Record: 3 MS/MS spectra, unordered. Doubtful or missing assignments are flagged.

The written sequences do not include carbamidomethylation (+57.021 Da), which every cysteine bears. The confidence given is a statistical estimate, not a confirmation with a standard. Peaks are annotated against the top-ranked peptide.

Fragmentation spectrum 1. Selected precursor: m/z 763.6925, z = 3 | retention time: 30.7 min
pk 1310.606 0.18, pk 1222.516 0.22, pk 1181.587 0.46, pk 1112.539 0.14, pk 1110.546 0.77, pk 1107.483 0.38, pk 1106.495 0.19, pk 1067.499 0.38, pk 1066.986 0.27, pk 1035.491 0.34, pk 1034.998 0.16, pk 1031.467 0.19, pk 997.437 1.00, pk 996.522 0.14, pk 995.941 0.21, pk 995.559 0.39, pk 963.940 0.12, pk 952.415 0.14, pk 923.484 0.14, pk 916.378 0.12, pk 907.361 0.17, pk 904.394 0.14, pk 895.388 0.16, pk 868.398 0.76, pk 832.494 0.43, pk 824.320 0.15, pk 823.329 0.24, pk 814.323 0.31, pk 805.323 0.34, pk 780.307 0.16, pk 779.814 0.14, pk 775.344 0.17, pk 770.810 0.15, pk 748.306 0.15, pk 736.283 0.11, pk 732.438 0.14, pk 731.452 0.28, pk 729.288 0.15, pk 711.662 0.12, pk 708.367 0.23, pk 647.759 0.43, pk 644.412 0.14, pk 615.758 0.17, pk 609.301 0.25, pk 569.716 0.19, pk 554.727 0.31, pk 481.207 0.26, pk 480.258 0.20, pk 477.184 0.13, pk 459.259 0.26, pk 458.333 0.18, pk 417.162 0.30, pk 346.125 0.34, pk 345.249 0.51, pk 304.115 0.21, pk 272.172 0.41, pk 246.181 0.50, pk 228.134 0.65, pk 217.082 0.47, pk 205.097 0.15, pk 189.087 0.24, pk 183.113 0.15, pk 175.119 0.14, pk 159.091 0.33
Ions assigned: 246.18 y2, 345.25 y3, 458.33 y4, 644.41 y5, 731.45 y6, 832.49 y7, 995.56 y8, 995.94 y17^2, 1031.47 y18^2, 1066.99 y19^2, 711.66 y19^3, 228.13 b3, 775.34 b8, 904.39 b9, 481.21 b10^2, 554.73 b11^2, 647.76 b13^2, 729.29 b14^2, 779.81 b15^2, 823.33 b16^2, 916.38 b17^2, 770.81 b15-H2O^2, 814.32 b16-H2O^2, 907.36 b17-H2O^2, 477.18 int. SHDH, 159.09 immonium W
Interpretation: GVAASHDHEGM[Oxidation]ADYTSWIVVK, 75%

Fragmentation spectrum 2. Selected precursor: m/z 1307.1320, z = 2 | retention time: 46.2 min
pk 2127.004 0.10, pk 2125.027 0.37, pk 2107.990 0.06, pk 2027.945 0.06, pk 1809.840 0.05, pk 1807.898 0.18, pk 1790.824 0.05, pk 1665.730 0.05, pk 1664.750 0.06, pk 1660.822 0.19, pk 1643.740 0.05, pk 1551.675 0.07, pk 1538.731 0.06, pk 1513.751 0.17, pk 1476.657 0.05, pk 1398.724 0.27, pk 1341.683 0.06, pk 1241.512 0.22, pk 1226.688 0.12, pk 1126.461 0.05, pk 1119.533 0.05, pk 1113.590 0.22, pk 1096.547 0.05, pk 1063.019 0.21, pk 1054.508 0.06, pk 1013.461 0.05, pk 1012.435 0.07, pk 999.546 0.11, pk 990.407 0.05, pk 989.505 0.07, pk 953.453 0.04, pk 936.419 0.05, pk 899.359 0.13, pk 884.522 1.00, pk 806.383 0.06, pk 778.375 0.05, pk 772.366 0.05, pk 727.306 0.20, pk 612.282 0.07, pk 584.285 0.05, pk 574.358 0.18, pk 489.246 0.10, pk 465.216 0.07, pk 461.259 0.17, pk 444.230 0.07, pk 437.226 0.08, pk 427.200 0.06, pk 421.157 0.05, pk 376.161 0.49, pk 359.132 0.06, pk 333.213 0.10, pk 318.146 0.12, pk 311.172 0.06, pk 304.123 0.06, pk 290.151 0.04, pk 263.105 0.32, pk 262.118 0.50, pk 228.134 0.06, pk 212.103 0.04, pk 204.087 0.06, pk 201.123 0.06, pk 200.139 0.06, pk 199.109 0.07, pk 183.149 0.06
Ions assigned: 333.21 y3, 574.36 y5, 884.52 y8, 999.55 y9, 1113.59 y10, 1398.72 y13, 1513.75 y14, 1660.82 y15, 1807.90 y16, 2125.03 y19, 1063.02 y19^2, 228.13 b2, 489.25 b4, 806.38 b7, 953.45 b8, 2107.99 y19-NH3, 1054.51 y19-NH3^2, 936.42 b8-NH3, 200.14 a2, 212.10 int. PN, 262.12 int. NF, 263.11 int. FD, 311.17 int. PNV, 318.15 int. PGY, 376.16 int. NNF, 465.22 int. FPGY, 612.28 int. PGYFF, 727.31 int. PGYFFD
Interpretation: LNNFPGYFFDGDINDPNVLQSVK, 75%

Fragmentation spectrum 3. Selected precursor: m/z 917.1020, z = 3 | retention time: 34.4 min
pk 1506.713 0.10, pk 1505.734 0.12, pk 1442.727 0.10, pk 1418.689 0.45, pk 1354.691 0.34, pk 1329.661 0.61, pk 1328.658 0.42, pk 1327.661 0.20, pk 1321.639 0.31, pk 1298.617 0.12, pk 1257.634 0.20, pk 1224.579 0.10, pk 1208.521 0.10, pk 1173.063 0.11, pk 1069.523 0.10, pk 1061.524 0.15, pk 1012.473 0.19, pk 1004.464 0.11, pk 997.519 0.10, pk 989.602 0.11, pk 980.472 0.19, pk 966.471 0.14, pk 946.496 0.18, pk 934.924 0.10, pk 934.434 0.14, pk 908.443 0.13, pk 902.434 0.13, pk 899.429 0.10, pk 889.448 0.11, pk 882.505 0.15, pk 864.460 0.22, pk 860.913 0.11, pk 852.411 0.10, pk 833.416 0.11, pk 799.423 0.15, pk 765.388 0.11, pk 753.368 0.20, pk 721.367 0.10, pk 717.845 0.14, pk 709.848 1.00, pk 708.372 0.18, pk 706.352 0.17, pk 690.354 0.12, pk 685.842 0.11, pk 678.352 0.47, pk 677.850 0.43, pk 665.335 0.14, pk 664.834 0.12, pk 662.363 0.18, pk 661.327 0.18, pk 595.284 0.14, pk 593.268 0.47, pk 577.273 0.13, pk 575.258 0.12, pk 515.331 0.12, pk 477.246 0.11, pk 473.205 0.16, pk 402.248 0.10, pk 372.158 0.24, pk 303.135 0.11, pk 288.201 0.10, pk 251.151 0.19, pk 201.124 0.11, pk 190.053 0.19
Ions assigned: 288.20 y2, 402.25 y3, 515.33 y4, 662.36 y5, 799.42 y6, 946.50 y7, 1061.52 y8, 1224.58 y9, 1321.64 y10, 661.33 y10^2, 1418.69 y11, 709.85 y11^2, 1505.73 y12, 753.37 y12^2, 860.91 y14^2, 1004.46 y17^2, 251.15 b2, 595.28 b5, 997.52 y8-CH4SO, 1257.63 y10-CH4SO, 1354.69 y11-CH4SO, 677.85 y11-CH4SO^2, 721.37 y12-CH4SO^2, 852.41 y14-NH3^2, 577.27 b5-H2O, 1012.47 b9-NH3, 473.21 int. PPYD, 678.35 y11-CH4SO^2+i
Interpretation: LHENTFGVMTNSPPYDFHM[Oxidation]LNLR, 75%

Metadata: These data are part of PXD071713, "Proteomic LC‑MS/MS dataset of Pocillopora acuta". The sample was prepared from Pocillopora acuta. Pools of 10 larvae extracted with TFA and neutralised with Tris, reduced (TCEP), alkylated (chloroacetamide), trypsin-digested and C18-desalted. NanoLC on CSH C18 with a 45 min gradient, Q Exactive HF, positive ESI, Top20 DDA. The digesting enzyme was trypsin. MS2 spectra: HCD, acquired on Q Exactive HF.